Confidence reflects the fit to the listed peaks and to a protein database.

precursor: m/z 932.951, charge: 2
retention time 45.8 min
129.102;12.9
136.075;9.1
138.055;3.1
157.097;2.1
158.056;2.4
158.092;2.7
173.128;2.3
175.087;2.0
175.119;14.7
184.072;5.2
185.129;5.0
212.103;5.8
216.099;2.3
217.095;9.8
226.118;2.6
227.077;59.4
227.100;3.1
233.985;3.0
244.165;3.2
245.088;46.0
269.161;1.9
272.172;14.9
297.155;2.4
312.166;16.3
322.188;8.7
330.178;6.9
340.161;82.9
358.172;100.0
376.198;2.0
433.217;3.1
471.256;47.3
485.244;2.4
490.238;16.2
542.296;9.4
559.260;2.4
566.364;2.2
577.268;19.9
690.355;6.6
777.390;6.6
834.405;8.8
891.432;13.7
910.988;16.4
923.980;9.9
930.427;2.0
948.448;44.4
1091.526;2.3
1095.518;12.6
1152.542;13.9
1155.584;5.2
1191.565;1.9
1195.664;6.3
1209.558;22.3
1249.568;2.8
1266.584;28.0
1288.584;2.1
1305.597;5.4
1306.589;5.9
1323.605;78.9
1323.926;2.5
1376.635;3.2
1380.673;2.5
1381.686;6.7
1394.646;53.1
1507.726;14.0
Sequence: [+43.0058]-GGSLLAGGGGFGGGSLSGGGGSR [very strong]
Molecular formula: C75H121N27O29 | Theoretical neutral mass: 1863.8824 Da | Cleavages seen: 19 of 22 | Protein match: Keratin, type I cytoskeletal 15 (KRT15, P19012) | Protein positions: 20-42 | Organism: Homo sapiens
Assignments:
* 158.056 = b2
* 158.092 = y1-NH3
* 175.119 = y1
* 185.129 = LA internal
* 217.095 = a3
* 227.077 = b3-H2O
* 245.088 = b3
* 330.178 = a4
* 340.161 = b4-H2O
* 358.172 = b4
* 376.198 = y4
* 433.217 = y5
* 471.256 = b5
* 490.238 = y6
* 542.296 = b6
* 559.260 = y7-H2O
* 577.268 = y7
* 690.355 = y8
* 777.390 = y9
* 834.405 = y10
* 891.432 = y11
* 930.427 = y12-H2O
* 948.448 = y12
* 1095.518 = y13
* 1152.542 = y14
* 1191.565 = y15-H2O
* 1209.558 = y15
* 1249.568 = y16-NH3
* 1266.584 = y16
* 1305.597 = y17-H2O
* 1306.589 = y17-NH3
* 1323.605 = y17
* 1376.635 = y18-H2O
* 1394.646 = y18
* 1507.726 = y19

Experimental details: The sample is from Homo sapiens. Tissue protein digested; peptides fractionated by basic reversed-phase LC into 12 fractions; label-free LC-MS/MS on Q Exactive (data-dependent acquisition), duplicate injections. Sample conditions: material: lung tissue; clinical group: lung squamous cell carcinoma tumor; method: label-free LC-MS/MS, Q Exactive, basic reversed-phase fractionation; fraction: bRPLC fraction 01. The digesting enzyme was trypsin. Tandem mass spectra were obtained by HCD.